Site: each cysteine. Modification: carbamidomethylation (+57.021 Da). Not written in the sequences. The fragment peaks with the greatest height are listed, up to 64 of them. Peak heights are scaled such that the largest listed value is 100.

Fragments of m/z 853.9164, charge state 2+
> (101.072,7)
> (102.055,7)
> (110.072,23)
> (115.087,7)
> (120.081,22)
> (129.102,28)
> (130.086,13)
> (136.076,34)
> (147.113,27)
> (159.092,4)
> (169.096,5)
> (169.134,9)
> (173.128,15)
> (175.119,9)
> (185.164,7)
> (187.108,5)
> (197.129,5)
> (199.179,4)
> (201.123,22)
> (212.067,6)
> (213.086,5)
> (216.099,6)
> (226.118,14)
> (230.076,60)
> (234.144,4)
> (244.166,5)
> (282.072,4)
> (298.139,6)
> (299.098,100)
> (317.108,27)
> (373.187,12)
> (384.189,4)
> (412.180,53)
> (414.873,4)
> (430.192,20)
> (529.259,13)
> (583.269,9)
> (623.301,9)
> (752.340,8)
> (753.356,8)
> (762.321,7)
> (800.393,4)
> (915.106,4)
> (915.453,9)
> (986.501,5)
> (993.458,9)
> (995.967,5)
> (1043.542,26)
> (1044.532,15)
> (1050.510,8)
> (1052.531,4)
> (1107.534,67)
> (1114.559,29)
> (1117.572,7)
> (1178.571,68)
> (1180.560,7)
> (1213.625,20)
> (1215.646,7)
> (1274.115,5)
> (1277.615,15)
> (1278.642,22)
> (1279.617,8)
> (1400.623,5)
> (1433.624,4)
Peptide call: NDSIVAGGGAIEM[+15.9949]ELSK, 0.99
Modifications: oxidation on M13 | Theoretical neutral mass: 1705.8193 Da | Error: -0.6 ppm | Share of listed intensity explained: 57% | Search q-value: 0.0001 | Protein: T-complex protein 1 subunit eta (cct7, Q8JHG7) | Measured neutral mass: 1705.818 Da
Peak assignments:
* 147.113 = y1
* 234.144 = y2
* 623.301 = y5
* 752.340 = y6
* 1050.510 = y10
* 1107.534 = y11
* 1178.571 = y12
* 230.076 = b2
* 317.108 = b3
* 430.192 = b4
* 529.259 = b5
* 129.102 = y1-H2O
* 130.086 = y1-NH3
* 212.067 = b2-H2O
* 299.098 = b3-H2O
* 412.180 = b4-H2O
* 583.269 = b6-NH3
* 753.356 = b9-H2O
* 173.128 = int SI-CO
* 201.123 = int SI
* 102.055 = immonium E

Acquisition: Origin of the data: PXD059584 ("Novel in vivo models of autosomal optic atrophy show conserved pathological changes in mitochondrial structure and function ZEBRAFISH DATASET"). Sample from Danio rerio. The study tests how loss of Opa1, the gene behind autosomal optic atrophy, affects mitochondrial proteins in vivo, using zebrafish opa1 crispant larvae. Heads of opa1 crispant and buffer-injected control larvae at about 123 hours post fertilisation were compared by label-free proteomics. Sample details: material: larval heads. Proteins were subjected to digestion with trypsin. Instrument: Q Exactive. Fragment peaks have been charge-reduced to 1+ wherever their charge could be determined.